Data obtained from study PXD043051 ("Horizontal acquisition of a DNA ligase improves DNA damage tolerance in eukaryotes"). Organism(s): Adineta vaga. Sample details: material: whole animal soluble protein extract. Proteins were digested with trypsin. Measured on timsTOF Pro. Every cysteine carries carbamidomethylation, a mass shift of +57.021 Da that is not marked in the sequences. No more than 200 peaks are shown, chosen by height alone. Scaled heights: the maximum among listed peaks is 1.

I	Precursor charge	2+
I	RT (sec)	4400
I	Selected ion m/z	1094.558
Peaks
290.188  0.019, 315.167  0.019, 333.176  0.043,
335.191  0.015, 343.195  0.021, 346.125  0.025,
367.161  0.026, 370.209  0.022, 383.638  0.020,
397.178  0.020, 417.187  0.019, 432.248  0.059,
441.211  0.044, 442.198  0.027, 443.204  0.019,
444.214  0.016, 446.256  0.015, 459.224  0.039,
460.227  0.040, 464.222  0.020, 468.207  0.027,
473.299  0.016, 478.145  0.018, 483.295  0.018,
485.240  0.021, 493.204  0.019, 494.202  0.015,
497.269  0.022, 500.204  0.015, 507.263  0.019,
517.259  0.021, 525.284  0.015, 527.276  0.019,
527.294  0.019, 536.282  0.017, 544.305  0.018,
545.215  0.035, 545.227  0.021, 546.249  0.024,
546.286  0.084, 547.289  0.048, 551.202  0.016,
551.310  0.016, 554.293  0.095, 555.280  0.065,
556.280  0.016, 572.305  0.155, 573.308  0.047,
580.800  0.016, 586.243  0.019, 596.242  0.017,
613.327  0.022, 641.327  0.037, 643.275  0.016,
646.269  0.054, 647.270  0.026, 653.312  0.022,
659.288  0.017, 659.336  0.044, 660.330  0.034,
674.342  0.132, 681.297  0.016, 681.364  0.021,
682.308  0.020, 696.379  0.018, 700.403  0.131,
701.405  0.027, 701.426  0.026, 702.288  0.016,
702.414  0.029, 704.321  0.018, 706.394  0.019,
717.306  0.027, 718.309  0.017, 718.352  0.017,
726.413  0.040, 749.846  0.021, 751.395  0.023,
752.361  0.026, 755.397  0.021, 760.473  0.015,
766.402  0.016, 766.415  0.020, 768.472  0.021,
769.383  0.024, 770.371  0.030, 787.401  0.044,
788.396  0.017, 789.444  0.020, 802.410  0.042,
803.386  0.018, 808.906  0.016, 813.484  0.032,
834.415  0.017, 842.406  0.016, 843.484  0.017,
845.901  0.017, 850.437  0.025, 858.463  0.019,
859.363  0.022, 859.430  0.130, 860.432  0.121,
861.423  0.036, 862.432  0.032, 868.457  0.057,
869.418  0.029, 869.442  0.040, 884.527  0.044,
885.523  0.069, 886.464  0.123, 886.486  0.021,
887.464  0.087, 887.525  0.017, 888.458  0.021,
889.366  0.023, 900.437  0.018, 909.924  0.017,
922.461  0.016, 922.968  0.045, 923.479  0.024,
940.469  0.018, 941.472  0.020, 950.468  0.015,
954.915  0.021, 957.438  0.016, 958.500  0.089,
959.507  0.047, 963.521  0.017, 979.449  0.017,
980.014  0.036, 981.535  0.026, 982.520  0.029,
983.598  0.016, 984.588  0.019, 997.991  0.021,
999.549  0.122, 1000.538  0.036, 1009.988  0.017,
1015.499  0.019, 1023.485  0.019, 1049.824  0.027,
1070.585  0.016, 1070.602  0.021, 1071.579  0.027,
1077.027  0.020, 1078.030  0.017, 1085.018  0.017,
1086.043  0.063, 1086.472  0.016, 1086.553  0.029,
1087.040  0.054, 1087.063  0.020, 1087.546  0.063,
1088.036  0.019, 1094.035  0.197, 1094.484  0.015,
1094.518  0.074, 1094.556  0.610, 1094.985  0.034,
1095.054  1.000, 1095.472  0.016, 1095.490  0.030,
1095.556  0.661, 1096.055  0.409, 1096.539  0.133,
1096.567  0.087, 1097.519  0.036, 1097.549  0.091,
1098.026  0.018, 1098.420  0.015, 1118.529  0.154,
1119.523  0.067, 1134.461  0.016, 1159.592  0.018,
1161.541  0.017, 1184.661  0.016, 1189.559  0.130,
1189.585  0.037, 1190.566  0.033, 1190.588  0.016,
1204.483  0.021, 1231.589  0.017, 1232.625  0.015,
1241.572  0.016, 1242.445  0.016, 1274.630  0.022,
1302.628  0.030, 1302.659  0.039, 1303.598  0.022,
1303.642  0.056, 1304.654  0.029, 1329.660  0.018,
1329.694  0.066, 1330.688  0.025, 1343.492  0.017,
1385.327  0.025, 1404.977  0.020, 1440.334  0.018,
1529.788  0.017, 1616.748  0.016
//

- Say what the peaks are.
  333.176 -> y3, 432.248 -> y4, 546.286 -> y5, 674.342 -> y6, 802.410 -> y7, 859.430 -> y8, 958.500 -> y9, 1118.529 -> y10, 1189.559 -> y11, 1302.659 -> y12, 1529.788 -> y14, 808.906 -> y15²⁺, 922.461 -> y17²⁺, 459.224 -> b5, 572.305 -> b6, 659.336 -> b7, 787.401 -> b8, 886.464 -> b9, 999.549 -> b10, 1070.602 -> b11, 1329.694 -> b13, 315.167 -> y3-H2O, 842.406 -> y8-NH3, 941.472 -> y9-NH3, 441.211 -> b5-H2O, 442.198 -> b5-NH3, 554.293 -> b6-H2O, 555.280 -> b6-NH3, 641.327 -> b7-H2O, 769.383 -> b8-H2O, 770.371 -> b8-NH3, 868.457 -> b9-H2O, 869.442 -> b9-NH3, 981.535 -> b10-H2O, 982.520 -> b10-NH3, 1086.043 -> precursor-NH3²⁺, 1094.556 -> precursor²⁺, 547.289 -> y5 M+1, 556.280 -> b6-NH3 M+1, 573.308 -> b6 M+1, 860.432 -> y8 M+1, 887.464 -> b9 M+1, 959.507 -> y9 M+1, 1086.553 -> precursor-NH3²⁺ M+1, 1087.063 -> precursor-NH3²⁺ M+2, 1095.054 -> precursor²⁺ M+1, 1095.556 -> precursor²⁺ M+2, 1096.055 -> precursor²⁺ M+3, 1119.523 -> y10 M+1, 1190.566 -> y11 M+1, 1330.688 -> b13 M+1

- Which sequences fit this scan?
  GSSINISQVIACVGQQNVEGK [99%]